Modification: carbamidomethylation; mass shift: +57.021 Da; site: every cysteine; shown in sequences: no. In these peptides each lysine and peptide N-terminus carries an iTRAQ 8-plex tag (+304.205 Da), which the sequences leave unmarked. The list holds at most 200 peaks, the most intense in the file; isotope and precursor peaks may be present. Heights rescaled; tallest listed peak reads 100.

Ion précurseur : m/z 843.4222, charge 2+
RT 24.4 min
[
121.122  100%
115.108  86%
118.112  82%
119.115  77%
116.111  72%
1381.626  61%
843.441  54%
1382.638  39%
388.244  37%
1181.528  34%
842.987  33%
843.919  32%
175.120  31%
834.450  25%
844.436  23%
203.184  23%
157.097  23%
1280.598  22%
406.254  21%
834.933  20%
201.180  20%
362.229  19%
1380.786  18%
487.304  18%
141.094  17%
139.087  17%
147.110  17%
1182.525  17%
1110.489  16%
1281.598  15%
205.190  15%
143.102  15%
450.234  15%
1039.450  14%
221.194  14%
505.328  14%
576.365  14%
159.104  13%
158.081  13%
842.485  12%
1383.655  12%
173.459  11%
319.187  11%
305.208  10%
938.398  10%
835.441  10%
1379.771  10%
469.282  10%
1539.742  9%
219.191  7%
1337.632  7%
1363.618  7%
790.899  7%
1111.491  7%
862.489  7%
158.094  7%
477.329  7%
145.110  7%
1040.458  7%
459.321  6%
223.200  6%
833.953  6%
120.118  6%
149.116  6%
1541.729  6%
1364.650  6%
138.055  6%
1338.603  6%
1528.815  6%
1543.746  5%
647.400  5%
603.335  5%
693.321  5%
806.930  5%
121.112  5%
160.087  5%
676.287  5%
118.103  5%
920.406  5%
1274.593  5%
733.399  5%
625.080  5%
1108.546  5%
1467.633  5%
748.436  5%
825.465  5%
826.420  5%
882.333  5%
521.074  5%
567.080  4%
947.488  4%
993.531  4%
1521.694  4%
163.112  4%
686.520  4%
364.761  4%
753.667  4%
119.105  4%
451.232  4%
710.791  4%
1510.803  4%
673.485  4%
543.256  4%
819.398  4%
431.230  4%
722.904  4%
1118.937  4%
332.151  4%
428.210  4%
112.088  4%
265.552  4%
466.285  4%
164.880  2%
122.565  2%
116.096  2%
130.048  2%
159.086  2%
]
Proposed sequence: TVAATNMNETSSR, very high
Modified residues: only the fixed ones
Chemical formula: C60[13C]7H116N21[15N]O26S
Calculated mass: 1684.8357 Da
Precursor neutral mass: 1684.830 Da
Residues the ladder does not order: N8-E9, T10-S12
Peak annotations:
- y1, 175.120
- y4, 450.234
- y6, 693.321
- y8, 938.398
- y9, 1039.450
- y10, 1110.489
- y11, 1181.528
- y12, 1280.598
- b1, 406.254
- b2, 505.328
- b3, 576.365
- b4, 647.400
- b5, 748.436
- b6, 862.489
- b7, 993.531
- y1-NH3, 158.094
- y3-NH3, 332.151
- y6-NH3, 676.287
- y8-H2O, 920.406
- a2, 477.329
- Imm-R-NH3, 112.088
- tag reporter, 115.108
- tag reporter, 116.111
- tag reporter, 118.103
- tag reporter, 118.112
- tag reporter, 119.105
- tag reporter, 119.115
- tag reporter, 120.118
- tag reporter, 121.112
- tag reporter, 121.122
- y9 13C, 1040.458
- y10 13C, 1111.491
- y11 13C, 1182.525
- y12 13C, 1281.598

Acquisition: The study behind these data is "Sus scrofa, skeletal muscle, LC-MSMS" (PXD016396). Taxonomy: Sus scrofa domesticus. The sample: run type: fraction series; strain: Duroc x Landrace x Large White crossbred; material: longissimus dorsi skeletal muscle; multiplexed diets: control (1.31% lysine), lysine deficiency (0.83% lysine), lysine rescue, pooled reference; fraction: 10. Digestion was done with trypsin. The mass spectrometer used was Orbitrap Fusion, with HCD as the fragmentation method.